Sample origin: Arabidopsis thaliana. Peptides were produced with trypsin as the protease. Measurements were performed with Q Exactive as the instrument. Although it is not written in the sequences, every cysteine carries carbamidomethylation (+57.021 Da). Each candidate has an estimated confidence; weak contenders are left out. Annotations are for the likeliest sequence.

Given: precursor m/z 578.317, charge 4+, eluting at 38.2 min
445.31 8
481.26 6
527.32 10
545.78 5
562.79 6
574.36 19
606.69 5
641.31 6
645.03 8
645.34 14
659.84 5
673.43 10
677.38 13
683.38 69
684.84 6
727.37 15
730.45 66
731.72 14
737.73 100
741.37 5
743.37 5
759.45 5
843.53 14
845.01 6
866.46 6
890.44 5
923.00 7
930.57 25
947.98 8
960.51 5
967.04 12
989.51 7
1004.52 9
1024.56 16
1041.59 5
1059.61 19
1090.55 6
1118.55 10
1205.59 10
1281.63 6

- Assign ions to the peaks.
  445.31 -> y4, 574.36 -> y5 +E, 673.43 -> y6 +V, 730.45 -> y7 +G, 843.53 -> y8 +L, 930.57 -> y9 +S, 1059.61 -> y10 +E, 845.01 -> y15²⁺, 606.69 -> y16³⁺ +E, 967.04 -> y17²⁺ +D, 645.03 -> y17³⁺, 1024.56 -> y18²⁺ +D, 683.38 -> y18³⁺, 737.73 -> y19³⁺ +Y, 1041.59 -> y10-H2O

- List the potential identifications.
  VYDDEVRKFVESLGVEKIGK (confidence 99%)

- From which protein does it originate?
  Ribulose bisphosphate carboxylase/oxygenase activase, chloroplastic (RCA, P10896), residues 352 to 371; it is shared, with other genes numbering 1.

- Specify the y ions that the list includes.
  y4, y5, y6, y7, y8, y9, y10, y15, y16, y17, y18 and y19.

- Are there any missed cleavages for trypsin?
  3, namely after R7, K8 and K17.

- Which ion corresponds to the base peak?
  m/z 737.73 is identified as y19³⁺, representing the last 19 residues (YDDEVRKFVESLGVEKIGK), charge 3+.